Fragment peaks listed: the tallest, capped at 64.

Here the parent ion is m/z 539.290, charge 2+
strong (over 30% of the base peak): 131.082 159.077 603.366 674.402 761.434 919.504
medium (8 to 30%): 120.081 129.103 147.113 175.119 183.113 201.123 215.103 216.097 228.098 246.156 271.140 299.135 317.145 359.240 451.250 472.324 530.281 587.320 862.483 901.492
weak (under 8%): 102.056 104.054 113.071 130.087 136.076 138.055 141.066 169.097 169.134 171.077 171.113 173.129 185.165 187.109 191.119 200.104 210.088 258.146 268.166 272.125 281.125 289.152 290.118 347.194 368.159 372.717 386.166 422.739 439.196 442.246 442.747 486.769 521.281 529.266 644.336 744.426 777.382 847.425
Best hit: SAGTSAMLLAR (near certain, 99%)
Matched intensity: 72%
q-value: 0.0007
Species: Burkholderia thailandensis
Observed mass: 1076.565 Da
Fragment matches: {"175.119": "y1", "246.156": "y2", "359.240": "y3", "472.324": "y4", "603.366": "y5", "674.402": "y6", "761.434": "y7", "862.483": "y8", "919.504": "y9", "159.077": "b2", "216.097": "b3", "317.145": "b4", "422.739": "y8-18^2", "901.492": "y9-18", "451.250": "y9-18^2", "486.769": "y10-18^2", "141.066": "b2-18", "299.135": "b4-18", "386.166": "b5-18", "131.082": "a2", "289.152": "a4", "530.281": "p-18^2", "290.118": "int(SAM)", "104.054": "M immonium"}

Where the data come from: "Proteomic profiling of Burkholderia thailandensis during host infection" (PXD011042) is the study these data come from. Species in the dataset: Homo sapiens and Burkholderia thailandensis. Experimental condition: extract: total lysate (input); fraction: gel band 9. Proteolysis was carried out with trypsin. Instrument | Q Exactive.